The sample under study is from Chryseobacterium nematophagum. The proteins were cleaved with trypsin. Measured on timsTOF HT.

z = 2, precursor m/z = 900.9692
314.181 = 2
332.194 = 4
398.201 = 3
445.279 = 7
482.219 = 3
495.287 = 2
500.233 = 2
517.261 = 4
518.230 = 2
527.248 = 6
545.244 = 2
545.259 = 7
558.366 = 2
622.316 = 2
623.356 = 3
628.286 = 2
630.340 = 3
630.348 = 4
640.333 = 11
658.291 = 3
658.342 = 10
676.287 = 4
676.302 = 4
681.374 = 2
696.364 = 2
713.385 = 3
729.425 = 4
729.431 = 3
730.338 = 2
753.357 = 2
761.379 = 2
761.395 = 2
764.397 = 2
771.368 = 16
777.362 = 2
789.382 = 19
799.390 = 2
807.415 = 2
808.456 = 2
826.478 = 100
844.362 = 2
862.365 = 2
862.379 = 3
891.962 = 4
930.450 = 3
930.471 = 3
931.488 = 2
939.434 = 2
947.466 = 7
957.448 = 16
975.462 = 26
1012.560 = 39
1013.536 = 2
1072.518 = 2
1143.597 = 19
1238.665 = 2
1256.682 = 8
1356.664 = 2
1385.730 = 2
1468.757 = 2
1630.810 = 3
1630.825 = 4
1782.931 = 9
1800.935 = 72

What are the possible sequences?
LGTGSELMWPGNIIQGK
Reliability: high

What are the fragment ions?
314.181: y3-H2O+, 332.194: y3+, 398.201: b5-H2O+, 445.279: y4+, 517.261: a6+, 527.248: b6-H2O+, 545.259: b6+, 558.366: y5+, 623.356: internal PGNIIQ, 630.348: a7+, 640.333: b7-H2O+, 658.342: b7+, 729.425: y7+, 771.368: b8-H2O+, 789.382: b8+, 807.415: y15-NH3++, 826.478: y8+, 891.962: precursor-H2O++, 947.466: a9+, 957.448: b9-H2O+, 975.462: b9+, 1012.560: y9+, 1072.518: b10+, 1143.597: y10+, 1256.682: y11+, 1356.664: b13+, 1385.730: y12+, 1630.825: y15+, 1800.935: precursor+

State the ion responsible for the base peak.
m/z 826.478 is identified as y8+, representing the last 8 residues (PGNIIQGK), charge 1+.